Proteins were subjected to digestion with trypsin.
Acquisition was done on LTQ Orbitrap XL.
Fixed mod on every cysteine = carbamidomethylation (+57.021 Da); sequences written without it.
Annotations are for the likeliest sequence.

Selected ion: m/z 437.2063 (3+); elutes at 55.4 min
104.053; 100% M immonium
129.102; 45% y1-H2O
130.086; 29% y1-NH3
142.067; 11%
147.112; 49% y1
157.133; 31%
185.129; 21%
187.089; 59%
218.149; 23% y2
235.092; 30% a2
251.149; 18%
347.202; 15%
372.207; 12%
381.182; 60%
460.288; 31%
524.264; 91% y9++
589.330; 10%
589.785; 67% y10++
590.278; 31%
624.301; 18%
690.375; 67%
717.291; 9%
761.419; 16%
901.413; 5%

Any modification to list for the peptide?
No modifications to list.

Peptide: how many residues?
11 residues long.

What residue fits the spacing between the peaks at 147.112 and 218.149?
The difference is 71.037, which corresponds to alanine (A), residue mass 71.037.

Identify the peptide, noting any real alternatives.
MMAACREELAK, near certain, 99%
Probable co-eluting peptide: LATEIATR/2 at m/z 437.75, with 185.13 = b2; 347.20 = y3; 460.29 = y4; 589.33 = y5; 690.38 = y6